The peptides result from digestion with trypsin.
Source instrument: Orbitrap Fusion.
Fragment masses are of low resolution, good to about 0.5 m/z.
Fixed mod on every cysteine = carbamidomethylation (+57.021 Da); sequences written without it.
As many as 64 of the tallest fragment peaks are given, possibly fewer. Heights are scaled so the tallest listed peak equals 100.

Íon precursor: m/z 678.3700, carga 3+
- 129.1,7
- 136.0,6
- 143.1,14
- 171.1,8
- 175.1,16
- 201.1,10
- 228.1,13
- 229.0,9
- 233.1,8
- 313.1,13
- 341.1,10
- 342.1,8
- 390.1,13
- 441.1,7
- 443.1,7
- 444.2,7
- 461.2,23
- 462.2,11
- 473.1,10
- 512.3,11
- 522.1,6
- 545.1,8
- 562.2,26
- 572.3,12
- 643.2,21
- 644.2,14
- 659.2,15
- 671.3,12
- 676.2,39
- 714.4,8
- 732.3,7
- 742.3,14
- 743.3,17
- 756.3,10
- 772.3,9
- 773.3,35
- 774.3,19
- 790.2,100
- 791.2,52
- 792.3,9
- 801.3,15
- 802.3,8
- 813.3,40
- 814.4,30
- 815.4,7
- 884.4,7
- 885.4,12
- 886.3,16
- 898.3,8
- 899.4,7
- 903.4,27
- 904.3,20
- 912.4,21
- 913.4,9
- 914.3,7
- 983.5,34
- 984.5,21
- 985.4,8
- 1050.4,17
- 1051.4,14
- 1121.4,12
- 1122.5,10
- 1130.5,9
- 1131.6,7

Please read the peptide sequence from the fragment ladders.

Precursor (3+) at m/z 678.3700: neutral mass 2032.088 Da.

y ions, from the C-terminus, starting at water plus a proton (19.018):
y1 175.1: +156.1 = R
y3 390.1: +215.0 = perhaps K/Q + S, or N + T (order unknown)
y4 461.2: +71.1 = A
y5 562.2: +101.0 = T
y6 676.2: +114.0 = N
y7 790.2: +114.0 = N
y9 1050.4: +260.2 = perhaps E + M, or F + L/I, or L/I + M(+15.99), or P + Y (order unknown)
y10 1121.4: +71.0 = A
Subtract the last y ion from the whole peptide (MH+): 911.7 = residues not identified by this step

The b-ion series, read from the N-terminus, with a start of 1.007 (one proton):
b2 171.1: +170.1 = perhaps A + V, or G + L/I (order unknown)
b3 228.1: +57.0 = G
b4 341.1: +113.0 = L/I
b ion 671.3: +330.2 = residues not identified by this step
b ion 742.3: +71.0 = A
b ion 813.3: +71.0 = A
b ion 912.4: +99.1 = V
b ion 983.5: +71.1 = A
b ion 1130.5: +147.0 = F

From b 1130.5, y 790.2 and the neutral mass: 113.4 = L/I

The steps fix [170.1]GL[330.2]AAVAFLNNTA[215.0]R, where a mass stands for residues that they leave open. L stands for leucine or isoleucine, which have the same mass.

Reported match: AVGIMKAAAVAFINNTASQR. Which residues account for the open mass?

170.1 Da is AV, whose residues add up to 170.106.
330.2 Da is MKA, whose residues add up to 330.173.
215.0 Da is SQ, whose residues add up to 215.091.
Calculated mass 2032.089 Da; observed 2032.088 Da.

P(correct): 99%
Annotated peaks:
y1	175.1
y3	390.1
y4	461.2
y5	562.2
y6	676.2
y7	790.2
y9	1050.4
y10	1121.4
b2	171.1
b3	228.1
b4	341.1
b7	671.3
b8	742.3
b9	813.3
b10	912.4
b11	983.5
b12	1130.5
y4-H2O	443.1
y5-NH3	545.1
y6-NH3	659.2
y8-H2O	885.4
y8-NH3	886.3
a4	313.1
a6	572.3
a8	714.4
y7-H2O or y15-H2O²⁺	772.3
y8 or y17²⁺	903.4
y7 iso1	791.2
b10 iso1	913.4
b11 iso1	984.5
y9 iso1	1051.4
y10 iso1	1122.5
b12 iso1	1131.6